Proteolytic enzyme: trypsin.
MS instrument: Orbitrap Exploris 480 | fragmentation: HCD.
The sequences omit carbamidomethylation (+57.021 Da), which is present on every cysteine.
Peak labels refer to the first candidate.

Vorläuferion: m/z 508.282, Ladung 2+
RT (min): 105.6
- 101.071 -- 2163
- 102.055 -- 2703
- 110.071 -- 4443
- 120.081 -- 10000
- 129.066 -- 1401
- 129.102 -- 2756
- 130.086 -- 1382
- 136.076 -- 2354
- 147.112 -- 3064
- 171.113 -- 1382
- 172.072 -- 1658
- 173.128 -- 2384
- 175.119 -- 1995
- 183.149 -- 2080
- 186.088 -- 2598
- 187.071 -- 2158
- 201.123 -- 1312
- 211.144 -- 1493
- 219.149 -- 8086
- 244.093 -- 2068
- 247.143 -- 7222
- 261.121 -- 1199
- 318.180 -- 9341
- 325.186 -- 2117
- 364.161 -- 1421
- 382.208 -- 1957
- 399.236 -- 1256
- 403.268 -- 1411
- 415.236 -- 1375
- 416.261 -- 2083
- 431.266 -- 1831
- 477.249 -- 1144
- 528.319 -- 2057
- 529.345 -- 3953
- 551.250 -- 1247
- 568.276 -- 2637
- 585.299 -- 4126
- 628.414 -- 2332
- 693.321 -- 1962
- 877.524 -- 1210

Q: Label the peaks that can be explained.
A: 101.071 (imm(Q)) | 120.081 (imm(F)) | 171.113 (int(VA)) | 172.072 (int(NG)) | 183.149 (int(LP-CO)) | 186.088 (y2-H2O) | 187.071 (y2-NH3) | 211.144 (int(LP)) | 219.149 (a2) | 244.093 (y3-NH3) | 247.143 (b2) | 261.121 (y3) | 318.180 (b3) | 325.186 (int(PIN)) | 382.208 (int(PING)) | 403.268 (a4) | 431.266 (b4) | 528.319 (b5) | 568.276 (y6-NH3) | 585.299 (y6)

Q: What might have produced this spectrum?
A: FVALPINGQG, very high, 99%

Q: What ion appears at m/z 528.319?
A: m/z 528.319: b5, the first 5 residues (FVALP), charge 1+.

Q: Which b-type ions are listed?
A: b2, b3, b4 and b5.